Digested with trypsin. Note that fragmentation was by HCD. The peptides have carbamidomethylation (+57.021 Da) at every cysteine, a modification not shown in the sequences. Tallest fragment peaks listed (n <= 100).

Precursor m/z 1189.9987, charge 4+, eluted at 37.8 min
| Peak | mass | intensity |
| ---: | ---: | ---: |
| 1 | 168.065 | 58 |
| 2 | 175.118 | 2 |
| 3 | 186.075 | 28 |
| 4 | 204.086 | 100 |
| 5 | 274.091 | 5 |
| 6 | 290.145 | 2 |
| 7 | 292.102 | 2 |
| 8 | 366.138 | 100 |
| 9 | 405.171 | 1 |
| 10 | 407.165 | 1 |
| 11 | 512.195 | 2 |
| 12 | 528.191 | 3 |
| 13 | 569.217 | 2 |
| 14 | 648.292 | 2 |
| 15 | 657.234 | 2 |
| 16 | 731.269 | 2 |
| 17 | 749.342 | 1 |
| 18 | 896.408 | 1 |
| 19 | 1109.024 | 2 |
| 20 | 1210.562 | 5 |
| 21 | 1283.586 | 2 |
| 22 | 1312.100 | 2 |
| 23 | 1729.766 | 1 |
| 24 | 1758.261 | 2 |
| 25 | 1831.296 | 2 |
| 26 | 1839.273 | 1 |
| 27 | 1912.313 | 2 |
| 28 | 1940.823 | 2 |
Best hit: SLGSGGSVSQLFSNFTGSVDDR carrying about 2540 Da of N-glycan of unsettled composition
Confidence in the match: probable
Measured neutral mass: 4755.966 Da
Ion assignments: 175.118 = y1, 290.145 = y2, 405.171 = y3, 648.292 = y6, 749.342 = y7, 896.408 = y8, 168.065 = oxonium HexNAc-2H2O, 186.075 = oxonium HexNAc-H2O, 204.086 = oxonium HexNAc, 366.138 = oxonium HexHexNAc, 512.195 = oxonium HexHexNAcFuc, 528.191 = oxonium Hex2HexNAc, 1109.024 = Y0^2+, 1210.562 = Y1^2+, 1283.586 = Y1+Fuc^2+, 1312.100 = Y2^2+